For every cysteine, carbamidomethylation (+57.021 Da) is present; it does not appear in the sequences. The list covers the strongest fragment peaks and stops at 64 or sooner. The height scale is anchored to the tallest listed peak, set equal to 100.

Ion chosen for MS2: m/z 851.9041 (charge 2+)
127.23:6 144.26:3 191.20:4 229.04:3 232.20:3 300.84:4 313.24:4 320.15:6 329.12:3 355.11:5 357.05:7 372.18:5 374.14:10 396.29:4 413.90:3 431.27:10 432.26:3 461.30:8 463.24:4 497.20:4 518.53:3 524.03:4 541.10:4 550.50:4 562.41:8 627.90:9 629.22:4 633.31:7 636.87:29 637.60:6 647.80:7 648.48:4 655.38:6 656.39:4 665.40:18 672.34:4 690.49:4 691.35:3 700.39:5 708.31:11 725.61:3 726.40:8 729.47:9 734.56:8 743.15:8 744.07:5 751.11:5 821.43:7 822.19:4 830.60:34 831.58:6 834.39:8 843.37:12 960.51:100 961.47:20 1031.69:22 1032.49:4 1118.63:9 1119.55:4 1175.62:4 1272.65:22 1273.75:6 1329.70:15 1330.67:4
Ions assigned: y2 at 232.20; b3-NH3 at 357.05; b3 at 374.14; b4 at 431.27; y4 at 461.30; y5 at 562.41; y13-H2O^2 at 627.90; y6 at 633.31; y13^2 at 636.87; b7-NH3 at 655.38; y14^2 at 665.40; b7 at 672.34; b8-NH3 at 726.40; y15^2 at 729.47; y7 at 734.56; y9 at 960.51; y9 13C at 961.47; y10 at 1031.69; y10 13C at 1032.49; y11 at 1118.63; y11 13C at 1119.55; y12 at 1175.62; y13 at 1272.65; y13 13C at 1273.75; y14 at 1329.70; y14 13C at 1330.67
Suggested sequence: [Carbamyl]-SDKGPGSAPETATTQGR
Confidence: 85%
Molecular formula: C67H111N23O29
Calculated mass: 1701.7918 Da
Intensity explained: 62%
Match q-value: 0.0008
From protein: Uncharacterized protein (BK022_24935, A0A1S1P242)
Protein positions: 14-30
Measured neutral mass: 1701.794 Da

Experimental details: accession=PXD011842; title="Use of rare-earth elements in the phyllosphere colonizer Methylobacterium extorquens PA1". Biological source: Methylorubrum extorquens PA1. Recorded for this sample: strain: PA1; material: bacterial cells; setting: in planta (Arabidopsis thaliana phyllosphere). Proteins were cut into peptides with trypsin. The peptide ions were fragmented by HCD; the mass spectrometer was Orbitrap Fusion. The fragment scans are low resolution (about ±0.5 m/z).